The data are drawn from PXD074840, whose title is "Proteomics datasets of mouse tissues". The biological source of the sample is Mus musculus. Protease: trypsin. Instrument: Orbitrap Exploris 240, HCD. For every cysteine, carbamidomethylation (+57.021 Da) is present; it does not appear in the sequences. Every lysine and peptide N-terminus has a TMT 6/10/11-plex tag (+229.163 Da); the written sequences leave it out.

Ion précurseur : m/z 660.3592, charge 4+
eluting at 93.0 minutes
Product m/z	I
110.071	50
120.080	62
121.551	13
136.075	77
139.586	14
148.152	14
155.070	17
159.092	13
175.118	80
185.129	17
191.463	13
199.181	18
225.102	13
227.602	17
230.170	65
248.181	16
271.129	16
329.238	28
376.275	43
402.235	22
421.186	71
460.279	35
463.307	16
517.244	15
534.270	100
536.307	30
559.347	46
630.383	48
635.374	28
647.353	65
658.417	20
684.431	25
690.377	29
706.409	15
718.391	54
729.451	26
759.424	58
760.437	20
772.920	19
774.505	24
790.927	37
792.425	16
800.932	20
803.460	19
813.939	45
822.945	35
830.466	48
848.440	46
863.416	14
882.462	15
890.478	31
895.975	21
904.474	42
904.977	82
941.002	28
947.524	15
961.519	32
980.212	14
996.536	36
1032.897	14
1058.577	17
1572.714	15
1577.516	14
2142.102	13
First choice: VMVAEALDISRETYLAILMDR
ID confidence: firm, 99%
Alternative assignments: nothing close
Modifications: only the fixed ones; Chemical formula: C113[13C]4H197N28[15N]O35S2; Calculated mass: 2637.4073 Da; Mass error: +0.2 ppm; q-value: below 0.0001; Protein: Succinate--CoA ligase [GDP-forming] subunit beta, mitochondrial (Suclg2, Q9Z2I8); Protein positions: 141-161; Taxon: Mus musculus; Precursor neutral mass: 2637.408 Da
Ion assignments:
175.118 y1 +R
421.186 y3 +MD
534.270 y4 +L
647.353 y5 +I
718.391 y6 +A
790.927 y13^2
848.440 y14^2 +D
904.977 y15^2 +L
329.238 b1 +V
460.279 b2 +M
559.347 b3 +V
630.383 b4 +A
759.424 b5 +E
830.466 b6 +A
1058.577 b8 +LD
822.945 b13^2
904.474 b14^2 +Y
996.536 b16^2 +LA
517.244 y4-17
813.939 b13-18^2
185.129 int AL
136.075 immonium Y
230.170 whole tag